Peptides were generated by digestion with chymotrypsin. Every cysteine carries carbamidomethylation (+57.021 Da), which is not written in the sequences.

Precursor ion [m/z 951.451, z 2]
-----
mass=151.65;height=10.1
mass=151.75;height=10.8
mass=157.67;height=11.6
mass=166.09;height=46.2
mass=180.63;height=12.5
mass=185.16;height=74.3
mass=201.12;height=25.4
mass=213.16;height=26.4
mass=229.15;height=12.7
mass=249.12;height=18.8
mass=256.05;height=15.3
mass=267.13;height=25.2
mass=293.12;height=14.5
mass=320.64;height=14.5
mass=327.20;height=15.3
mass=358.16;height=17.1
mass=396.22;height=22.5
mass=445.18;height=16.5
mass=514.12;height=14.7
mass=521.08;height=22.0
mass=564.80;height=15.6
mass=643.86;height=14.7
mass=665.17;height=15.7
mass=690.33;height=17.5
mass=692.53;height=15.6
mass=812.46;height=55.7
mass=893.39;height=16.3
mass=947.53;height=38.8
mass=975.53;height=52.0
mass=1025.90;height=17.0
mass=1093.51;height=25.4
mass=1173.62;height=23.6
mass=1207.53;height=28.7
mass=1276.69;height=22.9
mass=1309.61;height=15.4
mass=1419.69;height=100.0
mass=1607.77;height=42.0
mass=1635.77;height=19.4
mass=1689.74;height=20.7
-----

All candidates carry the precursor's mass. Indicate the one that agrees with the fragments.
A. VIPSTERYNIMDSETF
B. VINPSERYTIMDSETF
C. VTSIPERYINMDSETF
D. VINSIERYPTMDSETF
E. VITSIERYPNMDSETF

Select D (VINSIERYPTMDSETF). Matching the b and y ions to the spectrum gives 7 for A, 8 for B, 6 for C, 10 for D and 7 for E.

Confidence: 99%
Interpreted peaks:
y1 166.09
a2 185.16
internal SI 201.12
b2 213.16
y2-H2O 249.12
y2 267.13
b3 327.20
b4-H2O 396.22
internal PTMD 445.18
b7 812.46
a8 947.53
b8 975.53
b10 1173.62
b12 1419.69
a14 1607.77
b14 1635.77
y14 1689.74